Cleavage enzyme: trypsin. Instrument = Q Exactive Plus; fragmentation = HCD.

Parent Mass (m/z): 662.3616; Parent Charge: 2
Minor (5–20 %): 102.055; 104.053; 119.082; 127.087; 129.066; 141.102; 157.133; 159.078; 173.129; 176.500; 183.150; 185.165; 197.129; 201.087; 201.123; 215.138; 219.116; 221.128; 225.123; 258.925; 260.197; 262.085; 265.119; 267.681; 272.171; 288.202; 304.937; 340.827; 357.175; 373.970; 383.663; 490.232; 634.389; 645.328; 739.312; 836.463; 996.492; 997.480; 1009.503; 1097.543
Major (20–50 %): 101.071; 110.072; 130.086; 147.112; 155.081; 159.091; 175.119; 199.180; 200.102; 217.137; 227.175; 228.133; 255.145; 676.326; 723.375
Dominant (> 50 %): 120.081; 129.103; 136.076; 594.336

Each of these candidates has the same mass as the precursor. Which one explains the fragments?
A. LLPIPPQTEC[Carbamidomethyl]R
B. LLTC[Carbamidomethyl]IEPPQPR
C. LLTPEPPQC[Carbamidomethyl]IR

B: LLTC[Carbamidomethyl]IEPPQPR. Series b and y, matched ions: 3 for A, 8 for B and 5 for C.

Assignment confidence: probable
Peak labels: 101.07 = Q immonium, 102.06 = E immonium, 175.12 = y1, 199.18 = a2, 227.18 = b2, 255.15 = y2-NH3, 272.17 = y2, 490.23 = y8-NH3²⁺, 594.34 = y5, 723.38 = y6, 836.46 = y7, 996.49 = y8, 1097.54 = y9